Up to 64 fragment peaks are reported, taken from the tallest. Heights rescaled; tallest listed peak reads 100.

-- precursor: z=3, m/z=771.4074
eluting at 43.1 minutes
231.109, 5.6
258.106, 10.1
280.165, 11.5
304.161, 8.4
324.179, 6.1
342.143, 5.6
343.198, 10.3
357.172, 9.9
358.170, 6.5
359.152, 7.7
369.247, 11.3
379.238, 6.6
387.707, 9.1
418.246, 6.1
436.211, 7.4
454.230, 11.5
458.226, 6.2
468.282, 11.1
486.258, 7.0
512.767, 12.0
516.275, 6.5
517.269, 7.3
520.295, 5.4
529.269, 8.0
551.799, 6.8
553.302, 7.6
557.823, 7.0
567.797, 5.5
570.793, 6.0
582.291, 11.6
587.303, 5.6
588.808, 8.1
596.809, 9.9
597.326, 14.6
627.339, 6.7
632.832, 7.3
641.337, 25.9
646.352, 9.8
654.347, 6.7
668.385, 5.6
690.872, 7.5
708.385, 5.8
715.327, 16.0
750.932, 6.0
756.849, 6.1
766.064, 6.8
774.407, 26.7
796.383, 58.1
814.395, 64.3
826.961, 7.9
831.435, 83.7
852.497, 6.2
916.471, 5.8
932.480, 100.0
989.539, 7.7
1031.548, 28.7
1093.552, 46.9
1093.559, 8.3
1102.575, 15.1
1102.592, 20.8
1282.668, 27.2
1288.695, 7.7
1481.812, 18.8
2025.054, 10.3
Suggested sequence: EQTLQDVPISVAVTGQQTIER
Conf.: near certain
Mods: none
Formula: C98H166N28O36
Theoretical neutral mass: 2311.2020 Da
Explained intensity: 63%
Cleavages seen: 12 of 20
Species: Caulobacter vibrioides
Residues whose order the peaks leave open: E1-Q2, L4-D6, P8-I9, S10-V11, Q17-I19, E20-R21
Annotation:
258.106 b2
304.161 y2
343.198 int. QTL
358.170 int. QQT
359.152 b3
387.707 y6(2+)
454.230 b4-H2O
458.226 y8-NH3(2+)
468.282 int. PISVA
516.275 y9(2+)
551.799 y10(2+)
582.291 b5-H2O
646.352 y5
715.327 b6
774.407 y6
796.383 b7-H2O
814.395 b7
831.435 y7
932.480 y8
1031.548 y9
1093.552 b10-H2O
1102.592 y10
1288.695 y12
1481.812 b14

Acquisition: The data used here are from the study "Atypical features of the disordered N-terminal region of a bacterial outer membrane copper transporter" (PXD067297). The sample material stems from Caulobacter vibrioides NA1000. Experimental condition: strain: NA1000; medium: PYE. Protein digestion was performed with trypsin. Analysis was carried out on timsTOF Pro.